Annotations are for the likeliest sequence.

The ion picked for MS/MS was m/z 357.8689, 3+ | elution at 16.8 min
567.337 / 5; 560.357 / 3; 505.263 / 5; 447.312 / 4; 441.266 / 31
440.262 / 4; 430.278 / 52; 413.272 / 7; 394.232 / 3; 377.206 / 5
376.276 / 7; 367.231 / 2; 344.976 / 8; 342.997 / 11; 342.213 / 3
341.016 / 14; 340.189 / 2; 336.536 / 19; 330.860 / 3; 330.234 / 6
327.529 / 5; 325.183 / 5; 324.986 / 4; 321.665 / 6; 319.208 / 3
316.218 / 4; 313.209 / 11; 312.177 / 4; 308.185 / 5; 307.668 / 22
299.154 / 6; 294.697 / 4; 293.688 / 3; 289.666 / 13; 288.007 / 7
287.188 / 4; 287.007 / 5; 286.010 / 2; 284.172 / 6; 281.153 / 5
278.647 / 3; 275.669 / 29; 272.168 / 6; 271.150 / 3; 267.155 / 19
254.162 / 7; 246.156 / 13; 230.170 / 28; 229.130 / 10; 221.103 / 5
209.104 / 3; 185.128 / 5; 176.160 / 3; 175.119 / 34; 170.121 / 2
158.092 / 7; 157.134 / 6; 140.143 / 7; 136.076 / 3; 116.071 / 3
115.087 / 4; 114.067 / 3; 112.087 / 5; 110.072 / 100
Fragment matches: 175.119: y1 +R | 246.156: y2 +A | 430.278: y4 +AI | 567.337: y5 +H | 284.172: y5++ | 377.206: b1 +[TMT6plex]-M[Oxidation] | 505.263: b2 +Q | 321.665: b3++ +H | 158.092: y1-NH3 | 229.130: y2-NH3 | 342.213: y3-NH3 | 441.266: b2-CH4SO | 336.536: precursor-CH4SO+++ | 110.072: imm(H) | 112.087: imm(R-NH3) | 230.170: intact tag
Leading candidate: [TMT6plex]-M[Oxidation]QHAIAR
Confidence: fairly confident
Runners-up: none
Modifications: a TMT 6/10/11-plex tag on the N-terminus and oxidation on M1 | Formula: C42[13C]4H79N14[15N]O12S | Monoisotopic mass: 1070.5858 Da | Matched intensity: 52% | Source protein: Pyruvate kinase PKLR (Pklr, P53657) | Position in protein: 420-426 | Order not fixed by the main ion series: A4-I5

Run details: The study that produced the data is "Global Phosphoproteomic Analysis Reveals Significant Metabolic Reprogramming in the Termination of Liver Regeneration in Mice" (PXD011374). Organism: Mus musculus. The study maps protein phosphorylation in mouse liver at day 5 after partial hepatectomy, the termination phase of liver regeneration. It compares this with control liver. Samples were TMT-labelled and pooled, fractionated by high-pH reverse-phase chromatography, and phosphopeptides were enriched before LC-MS/MS. Liver lysed in 8 M urea, reduced, alkylated and trypsin-digested. Peptides TMT-labelled and pooled, fractionated by high-pH reverse-phase HPLC into 12 fractions, IMAC phosphopeptide enrichment, then LC-MS/MS on a Q Exactive Plus. Sample details: material: liver; extract: phosphopeptides (IMAC enrichment). Enzymatic digestion was performed using trypsin. Fragmentation was carried out by HCD, with Q Exactive Plus as the instrument.